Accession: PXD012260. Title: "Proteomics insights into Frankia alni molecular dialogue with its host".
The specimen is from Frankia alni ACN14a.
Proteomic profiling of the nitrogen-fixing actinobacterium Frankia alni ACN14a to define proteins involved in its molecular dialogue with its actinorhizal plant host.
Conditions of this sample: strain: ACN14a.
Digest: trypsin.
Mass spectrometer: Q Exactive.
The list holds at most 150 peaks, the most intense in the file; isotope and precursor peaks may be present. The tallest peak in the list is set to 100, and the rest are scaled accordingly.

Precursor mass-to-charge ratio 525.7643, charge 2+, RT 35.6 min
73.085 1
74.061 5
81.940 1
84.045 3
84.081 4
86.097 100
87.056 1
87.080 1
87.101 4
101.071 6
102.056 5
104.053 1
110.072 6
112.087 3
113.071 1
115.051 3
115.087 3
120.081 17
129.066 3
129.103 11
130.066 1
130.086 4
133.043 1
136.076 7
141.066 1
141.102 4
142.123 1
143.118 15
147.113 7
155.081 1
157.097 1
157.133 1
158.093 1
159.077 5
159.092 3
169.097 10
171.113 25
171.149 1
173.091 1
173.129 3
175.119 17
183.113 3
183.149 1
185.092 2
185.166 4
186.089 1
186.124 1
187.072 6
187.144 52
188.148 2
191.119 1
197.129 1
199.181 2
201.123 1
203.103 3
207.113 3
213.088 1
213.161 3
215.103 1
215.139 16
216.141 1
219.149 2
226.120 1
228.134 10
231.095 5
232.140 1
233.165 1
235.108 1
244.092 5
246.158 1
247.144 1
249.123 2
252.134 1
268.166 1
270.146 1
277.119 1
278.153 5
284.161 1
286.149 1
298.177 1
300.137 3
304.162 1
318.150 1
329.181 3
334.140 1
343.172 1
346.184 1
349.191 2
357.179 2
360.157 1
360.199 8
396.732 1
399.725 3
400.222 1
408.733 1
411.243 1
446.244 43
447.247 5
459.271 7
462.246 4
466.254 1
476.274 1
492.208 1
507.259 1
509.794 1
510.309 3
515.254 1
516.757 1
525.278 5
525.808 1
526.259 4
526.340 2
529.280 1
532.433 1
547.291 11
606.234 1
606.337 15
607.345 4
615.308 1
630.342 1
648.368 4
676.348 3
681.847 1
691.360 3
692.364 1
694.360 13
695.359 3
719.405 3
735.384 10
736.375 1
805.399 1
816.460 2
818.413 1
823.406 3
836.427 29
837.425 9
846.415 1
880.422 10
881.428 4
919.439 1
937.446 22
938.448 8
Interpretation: LGGEFTPAMK, probability 90%
Modifications: none; Molecular formula: C47H75N11O14S; Calculated monoisotopic mass: 1049.5216 Da; Cleavages seen: 9 of 9; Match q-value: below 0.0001; From protein: Hydrolase (FRAAL2861, Q0RLU9); Position in protein: 95-104; Protein's organism: Frankia alni; Neutral mass: 1049.514 Da
Annotated peaks:
m/z 74.061: imm T
m/z 84.045: imm E-18
m/z 84.081: imm K-17
m/z 86.097: imm L/I
m/z 87.056: int GG-28
m/z 87.101: imm L/I 13C
m/z 102.056: imm E
m/z 104.053: imm M
m/z 115.051: int GG
m/z 120.081: imm F
m/z 129.103: y1-18
m/z 130.086: y1-17
m/z 141.102: int PA-28
m/z 143.118: a2
m/z 147.113: y1
m/z 159.077: int GE-28
m/z 169.097: int PA
m/z 171.113: b2
m/z 187.072: int GE
m/z 228.134: b3
m/z 244.092: int GGE
m/z 249.123: int FT
m/z 252.134: int TPA-18
m/z 270.146: int TPA
m/z 277.119: int EF
m/z 278.153: y2
m/z 300.137: int PAM
m/z 329.181: a4
m/z 334.140: int GEF
m/z 349.191: y3
m/z 357.179: b4
m/z 446.244: y4
m/z 447.247: y4 13C
m/z 516.757: p-18^2+
m/z 529.280: y5-18
m/z 547.291: y5
m/z 676.348: y6-18
m/z 694.360: y6
m/z 695.359: y6 13C
m/z 805.399: y7-18
m/z 823.406: y7
m/z 880.422: y8
m/z 881.428: y8 13C
m/z 919.439: y9-18
m/z 937.446: y9
m/z 938.448: y9 13C